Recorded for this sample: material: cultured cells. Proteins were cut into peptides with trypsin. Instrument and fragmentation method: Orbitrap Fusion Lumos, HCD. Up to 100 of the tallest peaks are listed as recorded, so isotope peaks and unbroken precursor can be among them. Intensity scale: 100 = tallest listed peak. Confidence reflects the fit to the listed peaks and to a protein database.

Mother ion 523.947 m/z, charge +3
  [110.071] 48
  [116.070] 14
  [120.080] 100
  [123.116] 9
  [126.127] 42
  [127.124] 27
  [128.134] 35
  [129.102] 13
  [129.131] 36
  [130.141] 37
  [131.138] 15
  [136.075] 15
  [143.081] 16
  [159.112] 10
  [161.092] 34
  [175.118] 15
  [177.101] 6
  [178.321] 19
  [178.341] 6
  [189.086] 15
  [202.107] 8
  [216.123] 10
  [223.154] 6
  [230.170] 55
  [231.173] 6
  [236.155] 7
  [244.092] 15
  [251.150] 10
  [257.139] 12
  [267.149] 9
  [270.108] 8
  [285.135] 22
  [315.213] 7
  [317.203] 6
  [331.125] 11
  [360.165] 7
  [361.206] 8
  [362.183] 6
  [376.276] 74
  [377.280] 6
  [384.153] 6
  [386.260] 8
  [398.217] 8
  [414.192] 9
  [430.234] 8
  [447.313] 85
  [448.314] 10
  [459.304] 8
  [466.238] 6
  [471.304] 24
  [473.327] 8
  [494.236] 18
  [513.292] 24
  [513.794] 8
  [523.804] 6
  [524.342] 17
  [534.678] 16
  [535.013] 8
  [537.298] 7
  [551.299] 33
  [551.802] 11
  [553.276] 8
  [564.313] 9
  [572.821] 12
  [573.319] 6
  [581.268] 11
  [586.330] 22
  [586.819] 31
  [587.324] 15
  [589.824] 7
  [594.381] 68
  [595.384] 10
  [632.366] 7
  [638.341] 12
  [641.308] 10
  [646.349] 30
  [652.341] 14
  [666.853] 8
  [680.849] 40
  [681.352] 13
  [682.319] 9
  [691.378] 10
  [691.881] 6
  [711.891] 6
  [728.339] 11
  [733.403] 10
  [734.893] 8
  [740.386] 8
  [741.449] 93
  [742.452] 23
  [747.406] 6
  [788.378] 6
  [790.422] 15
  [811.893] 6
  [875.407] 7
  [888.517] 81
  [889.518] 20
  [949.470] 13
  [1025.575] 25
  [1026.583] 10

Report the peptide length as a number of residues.
Number of residues: 11.

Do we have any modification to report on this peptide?
Yep: a TMT 6/10/11-plex tag on K11.

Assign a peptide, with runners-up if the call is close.
TSDQIHFFFAK(+229.16)
Certainty: 0.99

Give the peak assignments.
376.276 y1, 447.313 y2, 594.381 y3, 741.449 y4, 888.517 y5, 1025.575 y6, 513.292 y6++, 691.378 y9++, 734.893 y10++, 189.086 b2, 682.319 b6, 161.092 a2, 223.154 int IH-CO, 244.092 int DQ, 251.150 int IH, 257.139 int HF-CO, 285.135 int HF, 331.125 int SDQ, 398.217 int IHF, 494.236 int DQIH, 110.071 imm H, 120.080 imm F, 230.170 tag ion, 126.127 reporter ion, 127.124 reporter ion, 128.134 reporter ion, 129.131 reporter ion, 130.141 reporter ion, 131.138 reporter ion, 231.173 tag ion isotope, 377.280 y1 isotope, 448.314 y2 isotope, 513.794 y6++ isotope, 595.384 y3 isotope, 691.881 y9++ isotope, 742.452 y4 isotope, 889.518 y5 isotope, 1026.583 y6 isotope

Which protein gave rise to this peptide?
Antithrombin-III (SERPINC1, P01008), residues 147 to 157 (not unique: other genes encoding it, 1).